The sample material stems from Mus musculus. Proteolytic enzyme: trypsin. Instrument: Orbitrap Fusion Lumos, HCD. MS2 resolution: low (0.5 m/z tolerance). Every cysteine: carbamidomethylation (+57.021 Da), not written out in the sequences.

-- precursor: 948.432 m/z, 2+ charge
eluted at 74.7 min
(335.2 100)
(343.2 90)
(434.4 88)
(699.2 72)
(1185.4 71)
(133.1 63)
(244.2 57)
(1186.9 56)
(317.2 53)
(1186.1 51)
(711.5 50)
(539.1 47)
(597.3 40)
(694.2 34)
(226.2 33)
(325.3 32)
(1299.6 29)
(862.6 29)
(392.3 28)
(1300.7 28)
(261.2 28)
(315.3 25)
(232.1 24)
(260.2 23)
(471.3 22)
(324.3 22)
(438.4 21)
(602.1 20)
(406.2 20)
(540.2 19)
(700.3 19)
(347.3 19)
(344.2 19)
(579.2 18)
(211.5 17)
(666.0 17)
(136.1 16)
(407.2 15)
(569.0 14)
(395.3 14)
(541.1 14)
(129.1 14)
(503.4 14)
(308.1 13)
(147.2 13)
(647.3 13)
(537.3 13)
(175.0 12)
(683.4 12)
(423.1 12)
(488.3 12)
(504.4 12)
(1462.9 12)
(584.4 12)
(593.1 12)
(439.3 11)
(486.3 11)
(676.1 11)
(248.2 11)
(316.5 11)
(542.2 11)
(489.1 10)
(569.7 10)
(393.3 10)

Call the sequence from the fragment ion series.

Given a precursor m/z of 948.432 and a charge of 2+, the neutral mass equals 1894.849 Da.

The y ions, taken from the C-terminus, build up from water plus a proton (19.018):
y2 261.2: +242.2 = a gap, perhaps E + L/I, or K/Q + N
y3 392.3: +131.1 = M
y4 539.1: +146.8 = F
y5 699.2: +160.1 = C(+57.02)
y6 862.6: +163.4 = Y
y? 1185.4: +322.8 = a gap, perhaps C(+57.02) + Y, or H + W
y? 1299.6: +114.2 = N
y? 1462.9: +163.3 = Y
From the last y ion to the intact peptide (MH+): 433.0 = a gap (residues unknown)

The b ladder begins at 1.007 (a proton) and is read from the N-terminus:
b2 175.0: +174.0 = possibly S + S
b3 335.2: +160.2 = C(+57.02)
b4 434.4: +99.2 = V
b5 597.3: +162.9 = Y
b6 711.5: +114.2 = N

The steps fix <174.0>CVYN<322.8>YCFM<242.2>, where a mass stands for residues that they leave open.

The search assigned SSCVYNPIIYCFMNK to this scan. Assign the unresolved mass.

174.0 Da is SS, whose residues add up to 174.064.
322.8 Da is PII, whose residues add up to 323.221.
242.2 Da is NK, whose residues add up to 242.138.
The peptide's calculated mass is 1894.842 Da.

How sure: 99%
Annotation: y1-H2O+ (129.1); immonium Y (136.1); y1+ or a2+ (147.2); b2+ (175.0); y2-NH3+ (244.2); y2+ (261.2); b3-H2O+ (317.2); b3+ (335.2); y3+ (392.3); y3+ 13C (393.3); a4+ (406.2); b4+ (434.4); y7++ (488.3); y4+ (539.1); y4+ 13C (540.2); b5-H2O+ (579.2); b5+ (597.3); a6+ (683.4); b6-NH3+ (694.2); y5+ (699.2); y5+ 13C (700.3); b6+ (711.5); y6+ (862.6); y9+ (1185.4); y10+ (1299.6); y10+ 13C (1300.7); y11+ (1462.9)